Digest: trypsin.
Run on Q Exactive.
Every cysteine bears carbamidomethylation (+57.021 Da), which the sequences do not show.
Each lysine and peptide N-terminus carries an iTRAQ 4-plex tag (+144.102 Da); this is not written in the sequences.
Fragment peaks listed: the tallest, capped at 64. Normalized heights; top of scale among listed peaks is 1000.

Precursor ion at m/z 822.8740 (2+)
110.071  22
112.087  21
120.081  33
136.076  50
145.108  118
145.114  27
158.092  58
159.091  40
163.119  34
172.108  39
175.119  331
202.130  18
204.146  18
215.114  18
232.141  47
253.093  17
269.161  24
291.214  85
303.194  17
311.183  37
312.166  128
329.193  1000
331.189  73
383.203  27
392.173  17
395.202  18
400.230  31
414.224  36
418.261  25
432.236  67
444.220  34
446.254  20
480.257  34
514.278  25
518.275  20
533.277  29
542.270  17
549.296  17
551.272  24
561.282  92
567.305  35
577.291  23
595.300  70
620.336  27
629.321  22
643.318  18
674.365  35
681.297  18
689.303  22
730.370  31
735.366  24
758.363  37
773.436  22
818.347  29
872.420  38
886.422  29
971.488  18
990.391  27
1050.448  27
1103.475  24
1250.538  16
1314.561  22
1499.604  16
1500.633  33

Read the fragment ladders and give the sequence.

The precursor sits at m/z 822.8740 with charge 2+, so the neutral mass is 1643.733 Da.

y ladder, read from the C-terminal end, beginning with water plus a proton (19.018):
y1 175.119: +156.101 = R
y2 232.141: +57.022 = G
y3 329.193: +97.052 = P
y4 444.220: +115.027 = D
y? 1050.448: +606.228 = a gap of unknown composition
y? 1314.561: +264.113 = a gap that may be T + Y (this step gives no order)
Remaining mass between the last y ion and MH+: 330.18 = W with the terminal +144.10

With a proton (1.007) as the starting point, the b ladder from the N-terminus reads:
b1 331.189: +330.182 = W with the terminal +144.10
b2 432.236: +101.047 = T
b3 595.300: +163.064 = Y
b4 758.363: +163.063 = Y
b5 886.422: +128.059 = Q

From b 886.422, y 444.220 and the neutral mass: 315.11 = a gap that may be E + W (this step gives no order)

Reading, N- to C-terminus: WTYYQ<315.11>DPGR (unresolved stretches are given as masses).

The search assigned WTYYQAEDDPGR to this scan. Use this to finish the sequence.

315.11 Da is AED, whose residues add up to 315.107.
The whole peptide comes to 1643.734 Da, against 1643.733 measured.

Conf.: 0.99
Fragment ions:
Imm-R-NH3 112.087
Imm-Y 136.076
whole tag 145.108
y1-NH3+ 158.092
Imm-W 159.091
y1+ 175.119
y2-NH3+ 215.114
y2+ 232.141
a1+ 303.194
y3-H2O+ 311.183
y3-NH3+ 312.166
y3+ 329.193
b1+ 331.189
b2-H2O+ 414.224
b2+ 432.236
y4+ 444.220
a3+ 567.305
b3-H2O+ 577.291
b3+ 595.300
a4+ 730.370
b4+ 758.363
b5+ 886.422
y9+ 1050.448
y11+ 1314.561